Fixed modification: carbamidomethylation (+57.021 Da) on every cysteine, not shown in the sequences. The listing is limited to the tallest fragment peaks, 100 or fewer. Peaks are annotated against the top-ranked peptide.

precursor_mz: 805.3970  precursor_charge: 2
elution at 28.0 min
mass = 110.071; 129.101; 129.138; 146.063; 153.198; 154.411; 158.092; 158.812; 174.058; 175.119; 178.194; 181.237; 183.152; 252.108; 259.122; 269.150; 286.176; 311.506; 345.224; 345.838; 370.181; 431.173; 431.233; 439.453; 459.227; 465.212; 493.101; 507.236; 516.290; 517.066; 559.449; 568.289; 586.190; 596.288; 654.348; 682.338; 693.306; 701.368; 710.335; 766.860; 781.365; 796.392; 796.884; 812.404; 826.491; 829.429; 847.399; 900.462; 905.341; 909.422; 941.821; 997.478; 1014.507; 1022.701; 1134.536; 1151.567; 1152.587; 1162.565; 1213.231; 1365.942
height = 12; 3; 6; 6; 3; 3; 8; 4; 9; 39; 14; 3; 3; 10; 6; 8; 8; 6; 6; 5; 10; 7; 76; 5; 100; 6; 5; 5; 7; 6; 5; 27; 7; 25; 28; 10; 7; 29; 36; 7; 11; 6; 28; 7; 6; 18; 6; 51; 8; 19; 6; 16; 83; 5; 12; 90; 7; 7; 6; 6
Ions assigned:
175.119  y(1) +R
345.224  y(3) +GL
516.290  y(5) +GN
701.368  y(7) +GQ
829.429  y(8) +Q
900.462  y(9) +A
1014.507  y(10) +N
1151.567  y(11) +H
459.227  b(3) +MEK[+70.0419]
596.288  b(4) +H
710.335  b(5) +N
781.365  b(6) +A
909.422  b(7) +Q
158.092  y(1)-NH3
812.404  y(8)-NH3
997.478  y(10)-NH3
1134.536  y(11)-NH3
693.306  b(5)-NH3
431.233  a(3)
568.289  a(4)
682.338  a(5)
796.392  p-H2O++
796.884  p-NH3++
252.108  int(HN)
110.071  immonium H
Ranked matches:
1. MEK[+70.0419]HNAQGQGNGLR (90%)
Modifications: butyrylation on K3 | Theoretical neutral mass: 1608.7791 Da | Precursor error: +0.2 ppm | Intensity explained: 76% | Organism: Mus musculus | Neutral mass: 1608.779 Da | Residues the ladder does not order: M1-K3, G8-Q9, G10-N11, G12-L13

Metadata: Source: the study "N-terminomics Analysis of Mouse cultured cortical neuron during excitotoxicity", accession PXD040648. Sampled organism(s): Mus musculus. The study asks which neuronal proteins are proteolytically processed during glutamate-induced excitotoxicity, using N-terminomics (TAILS) on cultured mouse cortical neurons. Untreated neurons and neurons treated with 100 µM glutamate, with or without 20 µM calpeptin, for 30 or 240 min were differentially dimethyl-labelled and combined 1:1, in three biological replicates. These runs appear to be fractions of a calpeptin plus glutamate, 240 min, replicate 3 mix. The sample: strain: C57BL/6; material: primary cortical neurons (embryonic, 7 days in vitro); medium: neurobasal medium with B27; extract: N-terminal peptide enrichment (TAILS); fraction: fraction 2. Proteins were cut into peptides with trypsin. Measured on LTQ Orbitrap (HCD).